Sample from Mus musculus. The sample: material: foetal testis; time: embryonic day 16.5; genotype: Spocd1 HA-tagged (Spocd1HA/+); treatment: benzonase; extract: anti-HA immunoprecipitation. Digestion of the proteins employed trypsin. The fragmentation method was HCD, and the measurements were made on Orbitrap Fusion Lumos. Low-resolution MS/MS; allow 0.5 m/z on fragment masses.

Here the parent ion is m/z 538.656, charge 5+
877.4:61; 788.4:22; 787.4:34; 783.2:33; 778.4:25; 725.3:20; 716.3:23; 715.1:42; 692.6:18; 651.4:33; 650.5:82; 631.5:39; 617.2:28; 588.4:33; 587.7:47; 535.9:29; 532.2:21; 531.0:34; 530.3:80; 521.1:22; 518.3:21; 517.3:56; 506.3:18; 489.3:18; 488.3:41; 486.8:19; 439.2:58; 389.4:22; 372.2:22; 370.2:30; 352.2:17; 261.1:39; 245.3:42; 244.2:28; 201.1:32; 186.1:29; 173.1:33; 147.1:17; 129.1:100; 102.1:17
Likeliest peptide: AGKLFPAC(+57.02)HDSDESDSGKAVEVQNK, firm
PTMs: carbamidomethylation on C8 | Theoretical neutral mass: 2688.2450 Da | Intensity explained: 49% | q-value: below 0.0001 | Order not shown by the fragments: A1-L4, P6-D12, S14-D15, G17-K18, A19-V20
Assigned peaks:
m/z 147.1: y1
m/z 261.1: y2
m/z 389.4: y3
m/z 488.3: y4
m/z 617.2: y5
m/z 787.4: y7
m/z 486.8: y9++
m/z 530.3: y10++
m/z 631.5: y12++
m/z 725.3: y20+++
m/z 370.2: b4
m/z 517.3: b5
m/z 650.5: b12++
m/z 715.1: b13++
m/z 372.2: y3-NH3
m/z 352.2: b4-H2O
m/z 186.1: b4++ or y3-H2O++
m/z 489.3: y4 isotope
m/z 518.3: b5 isotope
m/z 788.4: y7 isotope